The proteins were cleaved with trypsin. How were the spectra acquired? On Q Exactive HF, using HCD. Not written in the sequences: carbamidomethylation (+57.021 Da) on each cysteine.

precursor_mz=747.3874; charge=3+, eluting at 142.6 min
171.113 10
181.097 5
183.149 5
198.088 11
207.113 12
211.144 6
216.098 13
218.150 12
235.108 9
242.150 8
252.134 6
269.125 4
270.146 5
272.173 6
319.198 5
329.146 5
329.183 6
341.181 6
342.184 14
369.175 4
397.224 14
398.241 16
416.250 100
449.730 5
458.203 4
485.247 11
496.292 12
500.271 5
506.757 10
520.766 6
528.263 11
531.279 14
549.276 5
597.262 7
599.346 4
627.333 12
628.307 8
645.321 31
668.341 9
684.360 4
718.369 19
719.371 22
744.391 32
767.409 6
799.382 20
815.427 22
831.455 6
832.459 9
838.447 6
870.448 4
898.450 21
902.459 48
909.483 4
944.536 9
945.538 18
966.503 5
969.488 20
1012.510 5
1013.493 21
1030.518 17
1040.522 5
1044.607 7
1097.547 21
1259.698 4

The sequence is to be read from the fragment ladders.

Precursor m/z = 747.3874, charge = 3+, neutral mass = 2239.140 Da.

y series, C-terminal residue first, counted from water plus a proton (19.018):
y2 218.150: +199.132 = a gap that fits A + K (order open)
y3 319.198: +101.048 = T
y4 416.250: +97.052 = P
y5 531.279: +115.029 = D
y6 645.321: +114.042 = N
y7 744.391: +99.070 = V
y8 815.427: +71.036 = A
y9 902.459: +87.032 = S
y10 1030.518: +128.059 = Q
From the final y ion to the whole peptide (MH+): 1209.63 = a stretch that the mass alone does not identify

Reading from the N-terminal end, the b series starts at a proton (1.007):
b 342.184: +341.177 = a stretch that the mass alone does not identify
b 528.263: +186.079 = W
b 627.333: +99.070 = V
b 684.360: +57.027 = G
b 799.382: +115.022 = D
b 898.450: +99.068 = V
b 969.488: +71.038 = A
b 1040.522: +71.034 = A
b 1097.547: +57.025 = G

Joining the ladders at b 1097.547 and y 1030.518: 113.09 = L/I

Reading, N- to C-terminus: (341.177 Da)WVGDVAAGLQSAVNDPT(199.132 Da) (unresolved stretches are given as masses). L stands for leucine or isoleucine, which have the same mass.

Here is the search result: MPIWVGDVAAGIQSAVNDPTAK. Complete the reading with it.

MPI accounts for the 341.177 gap (calc. 341.177).
AK accounts for the 199.132 gap (calc. 199.132).
Whole peptide: calculated 2239.131 Da, measured 2239.140.

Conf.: 98%
Ions assigned: 218.150: y2, 319.198: y3, 416.250: y4, 531.279: y5, 645.321: y6, 744.391: y7, 815.427: y8, 902.459: y9, 1030.518: y10, 342.184: b3, 528.263: b4, 627.333: b5, 684.360: b6, 799.382: b7, 898.450: b8, 969.488: b9, 1040.522: b10, 1097.547: b11, 398.241: y4-H2O, 1012.510: y10-H2O, 1013.493: y10-NH3, 506.757: y10-H2O²⁺, 500.271: a4, 171.113: internal VA, 183.149: internal PI-CO, 198.088: internal QS-H2O, 211.144: internal PI, 216.098: internal QS, 242.150: internal IQ, 252.134: internal PTA-H2O, 270.146: internal PTA, 329.146: internal VND, 329.183: internal IQS, 397.224: internal PIW, 458.203: internal WVGD, 496.292: internal PIWV, 668.341: internal PIWVGD